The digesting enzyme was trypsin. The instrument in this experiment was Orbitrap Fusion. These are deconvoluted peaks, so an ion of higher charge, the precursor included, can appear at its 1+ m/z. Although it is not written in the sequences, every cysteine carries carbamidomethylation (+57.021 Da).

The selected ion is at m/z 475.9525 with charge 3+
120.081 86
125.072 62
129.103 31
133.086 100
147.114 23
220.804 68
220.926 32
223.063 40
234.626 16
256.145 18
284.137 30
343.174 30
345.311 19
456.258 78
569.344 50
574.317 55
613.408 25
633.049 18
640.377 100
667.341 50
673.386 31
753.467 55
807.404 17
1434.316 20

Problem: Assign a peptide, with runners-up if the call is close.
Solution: RADLIALVVEAQK
ID confidence: 99%

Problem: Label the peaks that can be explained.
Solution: 640.377: b6, 456.258: b4, 574.317: y5, 753.467: b7, 569.344: b5, 673.386: y6, 129.103: y1-H2O, 343.174: b3, 147.114: y1

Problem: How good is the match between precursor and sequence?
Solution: Compared with the calculated m/z (475.9523), the error amounts to +0.4 ppm.

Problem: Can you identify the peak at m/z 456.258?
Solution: The signal at m/z 456.258 corresponds to b4, namely the first 4 residues (RADL), charge 1+.

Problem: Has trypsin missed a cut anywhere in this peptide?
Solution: 1 missed: after R1.